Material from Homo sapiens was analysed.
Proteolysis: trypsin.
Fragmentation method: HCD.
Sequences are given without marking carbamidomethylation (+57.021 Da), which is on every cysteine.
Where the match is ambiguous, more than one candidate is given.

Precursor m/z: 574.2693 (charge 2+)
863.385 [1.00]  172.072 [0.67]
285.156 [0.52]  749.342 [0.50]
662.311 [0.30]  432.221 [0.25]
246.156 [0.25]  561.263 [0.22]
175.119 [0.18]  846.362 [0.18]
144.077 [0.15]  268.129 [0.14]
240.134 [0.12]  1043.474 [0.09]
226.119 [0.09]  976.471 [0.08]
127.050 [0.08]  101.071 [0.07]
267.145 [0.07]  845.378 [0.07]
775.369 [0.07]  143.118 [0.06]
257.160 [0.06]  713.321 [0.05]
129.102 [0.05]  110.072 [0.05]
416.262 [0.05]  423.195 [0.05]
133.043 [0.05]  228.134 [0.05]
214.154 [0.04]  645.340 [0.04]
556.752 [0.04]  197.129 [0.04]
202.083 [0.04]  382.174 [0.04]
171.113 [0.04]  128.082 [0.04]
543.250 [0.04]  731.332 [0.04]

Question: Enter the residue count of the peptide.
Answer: Number of residues: 11.

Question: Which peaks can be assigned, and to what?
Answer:
175.119: y1
246.156: y2
432.221: y4
561.263: y5
662.311: y6
749.342: y7
863.385: y8
976.471: y9
172.072: b2
285.156: b3
543.250: y5-H2O
731.332: y7-H2O
845.378: y8-H2O
846.362: y8-NH3
423.195: y8-H2O++
267.145: b3-H2O
268.129: b3-NH3
382.174: b4-NH3
144.077: a2
257.160: a3
143.118: internal-GL-CO
171.113: internal-GL
202.083: internal-NS
228.134: internal-LN

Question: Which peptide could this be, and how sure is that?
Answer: NGLNSTEGEAR - high, 99%

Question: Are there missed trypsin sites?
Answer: No.

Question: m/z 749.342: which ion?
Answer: The peak at m/z 749.342 is the ion y7, which here means the last 7 residues (STEGEAR), charge 1+.